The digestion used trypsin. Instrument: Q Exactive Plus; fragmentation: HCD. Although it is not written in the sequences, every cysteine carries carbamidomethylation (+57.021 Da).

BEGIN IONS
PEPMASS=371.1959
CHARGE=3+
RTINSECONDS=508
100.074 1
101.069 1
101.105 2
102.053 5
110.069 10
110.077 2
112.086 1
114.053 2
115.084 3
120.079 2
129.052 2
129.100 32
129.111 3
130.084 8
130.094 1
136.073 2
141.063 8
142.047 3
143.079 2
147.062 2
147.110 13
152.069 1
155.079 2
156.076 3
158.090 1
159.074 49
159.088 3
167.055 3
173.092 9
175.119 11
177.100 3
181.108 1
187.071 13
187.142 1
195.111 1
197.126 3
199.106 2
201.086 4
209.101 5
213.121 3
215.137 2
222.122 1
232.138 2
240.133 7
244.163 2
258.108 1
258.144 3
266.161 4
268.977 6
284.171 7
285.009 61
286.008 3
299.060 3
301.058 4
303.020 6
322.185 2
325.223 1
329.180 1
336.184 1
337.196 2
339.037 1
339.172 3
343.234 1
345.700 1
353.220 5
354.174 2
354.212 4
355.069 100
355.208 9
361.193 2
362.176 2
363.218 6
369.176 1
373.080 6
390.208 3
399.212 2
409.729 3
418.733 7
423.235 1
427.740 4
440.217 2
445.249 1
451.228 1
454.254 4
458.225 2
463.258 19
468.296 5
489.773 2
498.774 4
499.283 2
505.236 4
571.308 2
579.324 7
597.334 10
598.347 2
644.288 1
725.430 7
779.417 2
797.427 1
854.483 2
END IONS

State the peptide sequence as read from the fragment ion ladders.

In neutral form, the 3+ precursor at m/z 371.1959 has a mass of 1110.566 Da.

Series: y; read from: C-terminus; start: water plus a proton (19.018):
y1 147.110: +128.092 = K
y2 284.171: +137.061 = H
y3 355.208: +71.037 = A
y4 468.296: +113.088 = L/I
y5 597.334: +129.038 = E
y6 725.430: +128.096 = K
Spacing between the final y ion and MH+: 386.14 = a gap, left open

b ladder as read from the N-terminus, with a proton (1.007) as the base:
b? 187.071: +186.064 = tentatively W, or A + D, or E + G, order unknown
b? 258.108: +71.037 = A
b? 644.288: +386.180 = a gap, left open

Given the precursor mass, the b ion at 258.108 and the y ion at 725.430 break bonds that are 129.04 apart: E

So far the sequence reads [186.064]AEKELAHK, with masses in place of the unread parts. Each L may be isoleucine.

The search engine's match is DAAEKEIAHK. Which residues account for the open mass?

186.064 = DA (calculated 186.064)
Total: 1110.567 Da calculated, 1110.566 Da from the precursor.

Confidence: secure
Explained peaks:
159.074: a2+
463.258: y8++
147.110: y1+
187.071: b2+
597.334: y5+
110.069: imm(H)
355.208: y3+
130.084: y1-NH3+
725.430: y6+
418.733: y7-H2O++
284.171: y2+
579.324: y5-H2O+
363.218: y6++
468.296: y4+
266.161: y2-H2O+
354.212: y6-H2O++
498.774: y9++
454.254: y8-H2O++
427.740: y7++
458.225: AEKE internal
337.196: y3-H2O+
489.773: y9-H2O++
322.185: IAH internal
258.108: b3+
329.180: AEK internal
451.228: EIAH internal
644.288: b6+